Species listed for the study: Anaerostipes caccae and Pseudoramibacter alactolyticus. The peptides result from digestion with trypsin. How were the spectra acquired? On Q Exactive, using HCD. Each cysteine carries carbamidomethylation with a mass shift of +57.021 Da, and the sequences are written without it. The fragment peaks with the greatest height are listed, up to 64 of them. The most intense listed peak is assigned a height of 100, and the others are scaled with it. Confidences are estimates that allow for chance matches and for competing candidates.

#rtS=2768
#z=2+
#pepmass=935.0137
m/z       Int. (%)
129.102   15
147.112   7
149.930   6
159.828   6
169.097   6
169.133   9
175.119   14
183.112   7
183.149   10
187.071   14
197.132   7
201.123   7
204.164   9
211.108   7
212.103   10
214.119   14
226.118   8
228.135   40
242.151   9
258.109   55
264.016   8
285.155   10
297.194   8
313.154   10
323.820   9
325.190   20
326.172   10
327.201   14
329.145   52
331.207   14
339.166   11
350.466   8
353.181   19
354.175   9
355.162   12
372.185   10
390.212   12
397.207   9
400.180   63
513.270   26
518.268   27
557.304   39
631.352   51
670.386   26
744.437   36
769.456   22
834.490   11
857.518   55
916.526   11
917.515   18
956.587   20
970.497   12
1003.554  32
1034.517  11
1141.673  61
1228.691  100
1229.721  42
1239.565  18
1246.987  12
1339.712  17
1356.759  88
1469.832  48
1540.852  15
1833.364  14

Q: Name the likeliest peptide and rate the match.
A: DAAAALQSGQVLLLQNTR (confident, 99%)

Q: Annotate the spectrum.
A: 175.12 = y1+, 187.07 = b2+, 214.12 = internal-AAA, 228.14 = internal-QV, 242.15 = internal-LQ, 258.11 = b3+, 285.16 = internal-GQV, 327.20 = internal-AAAL, 329.15 = b4+, 372.19 = a5+, 390.21 = y3+, 400.18 = b5+, 513.27 = b6+, 518.27 = y4+, 631.35 = y5+, 744.44 = y6+, 857.52 = y7+, 956.59 = y8+, 1141.67 = y10+, 1228.69 = y11+, 1339.71 = y12-NH3+, 1356.76 = y12+, 1469.83 = y13+

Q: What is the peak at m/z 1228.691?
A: The peak at m/z 1228.691 is assigned to y11+, which represents the last 11 residues (SGQVLLLQNTR), charge 1+.

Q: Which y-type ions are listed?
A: y1, y3, y4, y5, y6, y7, y8, y10, y11, y12 and y13.